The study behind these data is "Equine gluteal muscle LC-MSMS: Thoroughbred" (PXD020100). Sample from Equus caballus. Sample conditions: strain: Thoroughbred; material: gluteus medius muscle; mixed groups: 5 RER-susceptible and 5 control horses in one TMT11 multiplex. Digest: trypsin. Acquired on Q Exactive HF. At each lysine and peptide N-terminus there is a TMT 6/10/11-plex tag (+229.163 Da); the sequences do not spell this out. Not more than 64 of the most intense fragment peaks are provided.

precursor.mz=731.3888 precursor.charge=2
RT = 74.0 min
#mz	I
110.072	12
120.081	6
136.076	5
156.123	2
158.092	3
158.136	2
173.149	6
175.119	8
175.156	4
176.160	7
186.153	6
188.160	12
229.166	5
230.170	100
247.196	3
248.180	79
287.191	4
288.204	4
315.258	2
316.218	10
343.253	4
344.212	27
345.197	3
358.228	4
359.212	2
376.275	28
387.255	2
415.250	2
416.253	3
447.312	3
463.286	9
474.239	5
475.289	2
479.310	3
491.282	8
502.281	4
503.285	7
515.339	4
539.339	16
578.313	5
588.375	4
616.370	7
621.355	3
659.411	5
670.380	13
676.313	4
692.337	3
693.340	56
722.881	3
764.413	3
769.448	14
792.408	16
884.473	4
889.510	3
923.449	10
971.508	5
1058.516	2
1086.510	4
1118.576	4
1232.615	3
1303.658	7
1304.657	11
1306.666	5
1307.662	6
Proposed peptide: NFSDVMYK
Confidence in the match: 99%
Modified residues: only the fixed ones; Share of listed intensity explained: 57%; Backbone bonds with an ion: 7 of 7; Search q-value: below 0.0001; Species: Equus caballus
Fragment ions: 120.081 -> F immonium | 136.076 -> Y immonium | 230.170 -> tag ion | 316.218 -> a1+ | 344.212 -> b1+ | 376.275 -> y1+ | 463.286 -> a2+ | 491.282 -> b2+ | 539.339 -> y2+ | 578.313 -> b3+ | 670.380 -> y3+ | 676.313 -> b4-NH3+ | 693.340 -> b4+ | 722.881 -> parent-NH3++ | 764.413 -> a5+ | 769.448 -> y4+ | 792.408 -> b5+ | 884.473 -> y5+ | 923.449 -> b6+ | 971.508 -> y6+ | 1058.516 -> a7+ | 1086.510 -> b7+ | 1118.576 -> y7+